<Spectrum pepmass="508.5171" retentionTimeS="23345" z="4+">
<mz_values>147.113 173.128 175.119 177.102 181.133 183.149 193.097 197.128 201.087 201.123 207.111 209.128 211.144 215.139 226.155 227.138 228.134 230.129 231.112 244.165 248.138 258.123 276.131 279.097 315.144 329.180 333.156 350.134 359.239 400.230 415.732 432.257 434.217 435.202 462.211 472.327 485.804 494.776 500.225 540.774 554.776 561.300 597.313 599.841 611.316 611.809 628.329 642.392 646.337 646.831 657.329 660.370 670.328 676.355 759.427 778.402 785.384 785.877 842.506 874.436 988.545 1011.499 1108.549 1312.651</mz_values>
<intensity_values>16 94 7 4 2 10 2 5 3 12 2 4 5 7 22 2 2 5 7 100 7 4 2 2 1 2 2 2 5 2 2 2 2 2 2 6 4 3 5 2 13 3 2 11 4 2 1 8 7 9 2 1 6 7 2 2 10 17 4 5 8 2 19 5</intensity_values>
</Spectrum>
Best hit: TVQFGFPHRPSAIAYDPK
Chance of being right: 90%
Other possibilities: none
Formula: C95H139N25O25
Calculated monoisotopic mass: 2030.0374 Da
Error: +0.9 ppm
Backbone bonds with an ion: 6 of 17
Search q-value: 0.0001
Protein: Lethal giant larvae homologue 2 domain-containing protein (TRIADDRAFT_31093, B3S8G3)
Location: 1-18
Fragment matches:
y1 +K 147.113
y2 +P 244.165
y12(2+) 676.355
y14(2+) +GF 778.402
b2 +TV 201.123
b3 +Q 329.180
y2-H2O 226.155
y2-NH3 227.138
a2 173.128
internal-VQ 228.134
internal-QF-CO 248.138
internal-QF 276.131
internal-YD 279.097
internal-QFG 333.156
internal-AYD 350.134
internal-PHRPSA 646.337

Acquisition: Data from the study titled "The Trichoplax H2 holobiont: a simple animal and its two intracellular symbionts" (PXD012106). The specimen is from Trichoplax sp. H2. Digest: trypsin. Spectra were recorded on Q Exactive using HCD fragmentation.